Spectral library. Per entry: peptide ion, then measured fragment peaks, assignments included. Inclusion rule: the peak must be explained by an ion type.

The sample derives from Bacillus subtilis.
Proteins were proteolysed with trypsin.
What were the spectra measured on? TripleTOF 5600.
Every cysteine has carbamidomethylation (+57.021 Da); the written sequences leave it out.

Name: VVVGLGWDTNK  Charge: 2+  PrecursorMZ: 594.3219
84.081/75.56 (K-NH3 immonium)
86.095/100.00 (L/I immonium)
129.101/80.65 (y1-H2O)
147.112/57.16 (y1)
199.147/57.16 (b2)
261.154/71.42 (y2)
362.202/85.73 (y3)
459.220/44.78 (y4-H2O)
460.183/57.16 (int. GWDT)
477.238/78.58 (y4)
663.322/43.00 (y5)
720.344/100.00 (y6)
833.402/42.87 (y7)
890.434/92.84 (y8)
989.525/78.58 (y9)
Assignment confidence: almost certain, 99%